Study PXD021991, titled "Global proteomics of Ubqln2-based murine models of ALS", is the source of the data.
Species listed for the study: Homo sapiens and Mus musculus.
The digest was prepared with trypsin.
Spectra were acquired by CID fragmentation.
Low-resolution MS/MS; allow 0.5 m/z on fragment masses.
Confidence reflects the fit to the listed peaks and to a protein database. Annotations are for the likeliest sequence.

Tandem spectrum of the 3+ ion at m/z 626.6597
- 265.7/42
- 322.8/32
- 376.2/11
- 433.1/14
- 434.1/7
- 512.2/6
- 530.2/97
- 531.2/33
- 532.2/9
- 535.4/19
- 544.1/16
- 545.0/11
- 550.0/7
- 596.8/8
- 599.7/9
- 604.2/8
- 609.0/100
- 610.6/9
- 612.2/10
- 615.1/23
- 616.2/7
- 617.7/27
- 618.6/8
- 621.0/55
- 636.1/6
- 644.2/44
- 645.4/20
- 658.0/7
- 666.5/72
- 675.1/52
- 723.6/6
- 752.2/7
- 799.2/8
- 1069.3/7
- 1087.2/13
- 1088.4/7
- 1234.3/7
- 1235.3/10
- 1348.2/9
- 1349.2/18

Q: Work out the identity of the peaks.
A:
y3^2	265.7
y4^2	322.8
y1	376.2
y2	433.1
y3-H2O	512.2
y3	530.2
y3 isotope	531.2
b7^2	544.1
b8^2	617.7
b3	636.1
y4	644.2
y4 isotope	645.4
b9^2	675.1
b10^2	723.6
b11^2	752.2
b4	799.2
b7-H2O	1069.3
b7	1087.2
b7 isotope	1088.4

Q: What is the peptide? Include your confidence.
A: {"[TMT6plex]-VC[Carbamidomethyl]FYSNSFNPGK[TMT6plex]": "99%"}

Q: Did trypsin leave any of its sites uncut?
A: No missed cleavages.

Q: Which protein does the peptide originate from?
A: Protein-tyrosine kinase 2-beta (PTK2B, Q14289, Homo sapiens), residues 43 to 54 (other genes whose proteins hold it: 1).

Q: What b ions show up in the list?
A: b3, b4, b7, b8, b9, b10 and b11.

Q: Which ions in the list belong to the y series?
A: y1, y2, y3 and y4.